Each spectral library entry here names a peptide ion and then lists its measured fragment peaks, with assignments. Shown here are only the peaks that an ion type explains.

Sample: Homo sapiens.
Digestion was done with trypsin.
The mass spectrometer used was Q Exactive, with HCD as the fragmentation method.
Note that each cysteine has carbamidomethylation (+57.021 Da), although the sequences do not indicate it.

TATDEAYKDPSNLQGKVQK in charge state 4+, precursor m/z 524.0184
101.07 21 imm. Q
129.10 44 y1-H2O
130.09 11 y1-NH3
136.08 13 imm. Y
145.10 100 a2
147.11 20 y1
173.09 37 b2
189.09 11 TD-CO internal
217.08 27 TD internal
245.08 8 DE internal
258.14 7 y2-NH3
275.17 8 y2
292.17 7 YK internal
316.11 8 DEA internal
346.12 9 TDE internal
374.24 9 y3
417.16 10 ATDE internal
478.23 8 AYKD internal
549.82 17 y10^2+
559.35 29 y5
670.39 16 y6-NH3
671.38 11 y12^2+
687.41 21 y6
752.91 8 y13^2+
788.43 7 y14^2+
800.50 9 y7
1098.62 17 y10
1213.65 7 y11
Conf.: 0.99

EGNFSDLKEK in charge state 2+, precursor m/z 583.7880
102.06 17 a1
120.08 61 imm. F
129.10 100 y1-H2O
130.09 18 y1-NH3
147.11 29 y1
169.06 28 b2-H2O
172.07 8 GN internal
187.07 8 b2
242.19 7 LK internal
258.14 25 y2-H2O
276.16 22 y2
283.10 69 b3-H2O
301.11 19 b3
404.25 21 y3
430.17 13 b4-H2O
433.73 7 y7^2+
490.75 7 y8^2+
517.33 31 y4
519.27 12 y9^2+
574.78 36 precursor-H2O^2+
632.36 27 y5
701.38 12 y6-H2O
719.39 93 y6
866.46 42 y7
980.50 11 y8
1002.46 7 b9-H2O
1037.52 7 y9
Conf.: 0.99

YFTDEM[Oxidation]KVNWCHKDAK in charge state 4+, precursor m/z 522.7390
110.07 4 imm. H
120.08 44 imm. F
129.10 23 y1-H2O
130.09 5 y1-NH3
133.04 4 imm. C(cam)
136.08 100 imm. Y
147.11 9 y1
159.09 5 imm. W
189.09 5 TD-CO internal
200.14 5 y2-H2O
217.08 8 TD internal
218.15 24 y2
221.13 7 FT-CO internal
249.12 3 FT internal
283.14 33 a2
311.14 4 b2
333.18 4 y3
461.27 3 y4
598.33 5 y5
643.32 3 y10^2+
740.35 3 y6-H2O
758.36 4 y6
806.88 4 y13-CH4SO^2+
807.38 4 y13-CH4SO^2+ 13C
838.88 4 y13^2+
1058.48 6 y8
Conf.: 0.99

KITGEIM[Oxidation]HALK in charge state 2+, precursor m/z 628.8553
110.07 13 imm. H
129.10 100 y1-H2O
130.09 8 y1-NH3
147.11 16 y1
242.19 9 b2
260.20 8 y2
463.74 7 b8^2+
468.29 8 y4
499.26 8 b9^2+
508.26 7 y9^2+
596.85 16 precursor-CH4SO^2+
850.48 7 y8-CH4SO
914.47 11 y8
951.52 32 y9-CH4SO
997.51 7 b9
1015.52 46 y9
1064.60 9 y10-CH4SO
1128.60 12 y10
Conf.: 0.99